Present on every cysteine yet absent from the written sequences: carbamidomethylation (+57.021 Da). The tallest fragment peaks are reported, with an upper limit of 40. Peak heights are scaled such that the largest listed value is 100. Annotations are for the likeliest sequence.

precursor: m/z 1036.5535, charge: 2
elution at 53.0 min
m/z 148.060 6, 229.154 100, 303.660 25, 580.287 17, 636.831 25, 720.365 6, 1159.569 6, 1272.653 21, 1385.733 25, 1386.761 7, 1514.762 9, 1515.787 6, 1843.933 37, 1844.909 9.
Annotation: y2 +PI at 229.154, b6 at 720.365, b10 at 1159.569, b10^2 at 580.287, b11 +L at 1272.653, b11^2 at 636.831, b12 +I at 1385.733, b16 at 1843.933
Match: SVYVRDPDLNLIEISEPI (90%)
Modifications: none
Formula: C93H150N22O31
Mass error: +4.2 ppm
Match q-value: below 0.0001
Protein match: Glyoxalase/Bleomycin resistance /Dioxygenase superfamily protein (DM43_3639, A0AA89CHG4)
Position in protein: 110-127
Precursor neutral mass: 2071.092 Da

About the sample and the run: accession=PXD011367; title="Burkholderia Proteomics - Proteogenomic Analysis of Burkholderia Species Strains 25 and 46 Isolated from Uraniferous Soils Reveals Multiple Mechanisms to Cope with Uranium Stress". The sample under study is from Burkholderia sp. H5.7(2011). Sample conditions: strain: SRS-46; genome: SAMN08567954; material: cells; treatment: uranyl nitrate; dose: 1000 µM uranium; time: 1 day; medium: 4 M medium with 0.04% yeast extract. Cleaved with trypsin. The measurements were made on Q Exactive.